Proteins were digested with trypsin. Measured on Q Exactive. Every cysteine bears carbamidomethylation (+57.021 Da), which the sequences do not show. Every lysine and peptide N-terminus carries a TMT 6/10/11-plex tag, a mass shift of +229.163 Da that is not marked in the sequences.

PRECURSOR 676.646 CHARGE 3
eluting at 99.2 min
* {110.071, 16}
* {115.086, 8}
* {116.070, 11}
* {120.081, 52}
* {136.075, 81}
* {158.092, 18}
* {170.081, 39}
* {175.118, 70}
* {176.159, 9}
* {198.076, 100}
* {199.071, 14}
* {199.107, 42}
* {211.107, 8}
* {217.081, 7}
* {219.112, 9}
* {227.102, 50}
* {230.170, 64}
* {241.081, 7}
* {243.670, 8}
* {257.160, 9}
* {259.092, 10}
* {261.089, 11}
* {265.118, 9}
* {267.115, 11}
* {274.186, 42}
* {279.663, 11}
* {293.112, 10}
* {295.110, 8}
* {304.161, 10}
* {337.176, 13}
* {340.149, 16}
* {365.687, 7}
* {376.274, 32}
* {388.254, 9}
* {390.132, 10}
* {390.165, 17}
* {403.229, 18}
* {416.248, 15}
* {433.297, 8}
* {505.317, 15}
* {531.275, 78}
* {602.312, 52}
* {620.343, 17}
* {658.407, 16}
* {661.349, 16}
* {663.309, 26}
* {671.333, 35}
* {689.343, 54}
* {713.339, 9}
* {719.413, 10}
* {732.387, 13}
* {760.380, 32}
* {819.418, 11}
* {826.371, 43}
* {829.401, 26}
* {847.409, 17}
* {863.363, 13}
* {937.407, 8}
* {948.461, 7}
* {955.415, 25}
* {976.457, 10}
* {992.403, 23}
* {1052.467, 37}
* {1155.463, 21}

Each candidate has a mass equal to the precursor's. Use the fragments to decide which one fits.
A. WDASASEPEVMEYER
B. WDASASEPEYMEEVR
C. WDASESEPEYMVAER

(B)
Matching the b and y ions to the spectrum gives 12 for A, 14 for B and 6 for C.

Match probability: 0.99
Ions assigned: 136.075 (immonium Y) | 158.092 (y1-NH3) | 175.118 (y1) | 199.071 (internal-SE-H2O) | 199.107 (internal-EP-CO) | 217.081 (internal-SE) | 227.102 (internal-EP) | 230.170 (cleaved tag) | 241.081 (internal-EE-H2O) | 257.160 (y2-NH3) | 259.092 (internal-EE) | 261.089 (internal-ME) | 265.118 (internal-EY-CO) | 267.115 (internal-YM-CO) | 274.186 (y2) | 293.112 (internal-EY) | 295.110 (internal-YM) | 388.254 (a1) | 390.132 (internal-MEE) | 390.165 (internal-PEY) | 403.229 (y3) | 416.248 (b1) | 531.275 (b2) | 602.312 (b3) | 661.349 (a4) | 663.309 (y5) | 671.333 (b4-H2O) | 689.343 (b4) | 732.387 (a5) | 760.380 (b5) | 819.418 (a6) | 826.371 (y6) | 829.401 (b6-H2O) | 847.409 (b6) | 937.407 (y7-H2O) | 948.461 (a7) | 955.415 (y7) | 976.457 (b7) | 1052.467 (y8)